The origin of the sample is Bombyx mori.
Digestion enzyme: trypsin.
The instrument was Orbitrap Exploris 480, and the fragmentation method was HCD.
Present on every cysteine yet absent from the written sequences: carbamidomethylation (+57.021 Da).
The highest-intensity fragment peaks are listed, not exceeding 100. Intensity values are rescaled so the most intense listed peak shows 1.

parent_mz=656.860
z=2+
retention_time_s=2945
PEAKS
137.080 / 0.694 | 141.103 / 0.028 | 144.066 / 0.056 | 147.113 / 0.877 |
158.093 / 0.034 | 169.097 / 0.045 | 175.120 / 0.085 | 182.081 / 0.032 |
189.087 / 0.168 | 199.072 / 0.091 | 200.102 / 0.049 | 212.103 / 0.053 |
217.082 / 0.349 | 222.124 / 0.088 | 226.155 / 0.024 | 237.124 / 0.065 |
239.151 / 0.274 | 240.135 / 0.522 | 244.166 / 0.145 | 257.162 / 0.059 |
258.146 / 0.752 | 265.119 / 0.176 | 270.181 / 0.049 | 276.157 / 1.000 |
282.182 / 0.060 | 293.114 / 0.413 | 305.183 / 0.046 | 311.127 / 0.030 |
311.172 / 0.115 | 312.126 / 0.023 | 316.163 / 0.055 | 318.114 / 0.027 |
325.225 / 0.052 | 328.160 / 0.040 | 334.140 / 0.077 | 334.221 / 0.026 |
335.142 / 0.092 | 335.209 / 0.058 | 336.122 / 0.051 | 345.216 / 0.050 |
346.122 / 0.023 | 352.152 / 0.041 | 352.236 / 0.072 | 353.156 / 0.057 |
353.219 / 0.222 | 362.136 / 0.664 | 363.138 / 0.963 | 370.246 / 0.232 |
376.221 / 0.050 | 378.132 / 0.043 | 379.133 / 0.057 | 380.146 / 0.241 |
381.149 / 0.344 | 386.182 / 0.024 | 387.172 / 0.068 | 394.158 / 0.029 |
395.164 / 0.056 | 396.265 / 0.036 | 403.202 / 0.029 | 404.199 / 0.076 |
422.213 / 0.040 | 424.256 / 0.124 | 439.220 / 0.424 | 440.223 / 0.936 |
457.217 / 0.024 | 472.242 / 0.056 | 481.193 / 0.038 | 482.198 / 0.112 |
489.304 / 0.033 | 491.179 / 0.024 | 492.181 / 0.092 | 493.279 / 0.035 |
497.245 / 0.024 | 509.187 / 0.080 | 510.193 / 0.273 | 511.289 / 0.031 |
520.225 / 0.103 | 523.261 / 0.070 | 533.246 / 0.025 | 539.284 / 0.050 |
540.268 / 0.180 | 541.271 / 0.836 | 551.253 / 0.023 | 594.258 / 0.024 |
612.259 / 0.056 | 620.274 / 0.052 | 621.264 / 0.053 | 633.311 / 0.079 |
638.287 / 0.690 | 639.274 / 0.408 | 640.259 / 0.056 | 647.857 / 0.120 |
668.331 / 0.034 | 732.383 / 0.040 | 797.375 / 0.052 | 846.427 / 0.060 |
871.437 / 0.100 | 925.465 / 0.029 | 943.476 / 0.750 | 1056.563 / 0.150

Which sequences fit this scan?
QKIPNVIDEEK
Reliability: 0.99

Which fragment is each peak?
276.157 y2
147.113 y1
258.146 y2-H2O
943.476 y8
240.135 b2-NH3
239.151 b2-H2O
370.246 b3
353.219 b3-NH3
1056.563 y9
424.256 int(IPNV)
647.857 prec-H2O^2
311.172 int(PNV)
520.225 y4
633.311 y5
352.236 b3-H2O
846.427 y7
257.162 b2
472.242 y8^2
539.284 int(PNVID)
732.383 y6
668.331 int(PNVIDE)
925.465 y8-H2O

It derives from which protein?
GB1/RHD3-type G domain-containing protein (101737960, A0A8R2ANI8), residues 467 to 477.

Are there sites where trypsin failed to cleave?
The chain stayed uncut after K2, which makes 1.

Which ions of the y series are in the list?
y1, y2, y4, y5, y6, y7, y8 and y9.

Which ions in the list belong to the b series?
b2 and b3.